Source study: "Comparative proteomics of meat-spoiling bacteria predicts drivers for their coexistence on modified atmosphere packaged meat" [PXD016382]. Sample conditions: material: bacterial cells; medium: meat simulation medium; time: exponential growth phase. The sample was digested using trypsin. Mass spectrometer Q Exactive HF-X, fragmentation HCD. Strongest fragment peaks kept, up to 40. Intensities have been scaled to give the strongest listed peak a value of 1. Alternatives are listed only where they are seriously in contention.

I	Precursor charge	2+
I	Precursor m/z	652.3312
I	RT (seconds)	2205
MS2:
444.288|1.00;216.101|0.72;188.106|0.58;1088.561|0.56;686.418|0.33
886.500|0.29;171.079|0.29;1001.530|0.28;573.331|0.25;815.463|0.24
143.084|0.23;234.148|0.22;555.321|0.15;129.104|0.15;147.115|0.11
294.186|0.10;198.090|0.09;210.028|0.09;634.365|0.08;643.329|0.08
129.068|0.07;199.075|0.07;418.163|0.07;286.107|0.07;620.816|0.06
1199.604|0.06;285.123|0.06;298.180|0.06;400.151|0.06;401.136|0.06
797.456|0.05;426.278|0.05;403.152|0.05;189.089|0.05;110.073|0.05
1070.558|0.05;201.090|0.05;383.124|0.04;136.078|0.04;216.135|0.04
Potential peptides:
#1 NTSDAEIEPLSK (confidence 99%)
Chemical formula: C54H90N14O23
Calculated monoisotopic mass: 1302.6303 Da
Mass error: +13.4 ppm
Explained intensity: 88%
Bond coverage: 9 of 11
Protein match: DUF3899 domain-containing protein (RAK27_07320, A0AAW9K440)
Species: Carnobacterium maltaromaticum
Peak annotations: y1 at 147.115 | y2 at 234.148 | y4 at 444.288 | y5 at 573.331 | y6 at 686.418 | y7 at 815.463 | y8 at 886.500 | y9 at 1001.530 | y10 at 1088.561 | b2 at 216.101 | b4 at 418.163 | y1-H2O at 129.104 | y2-H2O at 216.135 | y4-H2O at 426.278 | y5-H2O at 555.321 | y7-H2O at 797.456 | y10-H2O at 1070.558 | b2-H2O at 198.090 | b2-NH3 at 199.075 | b3-H2O at 285.123 | b3-NH3 at 286.107 | b4-H2O at 400.151 | b4-NH3 at 401.136 | a2 at 188.106 | prec-H2O^2 at 643.329 | internal TS-H2O at 171.079 | internal TS at 189.089 | internal AE at 201.090 | internal PLS at 298.180 | internal SDAE at 403.152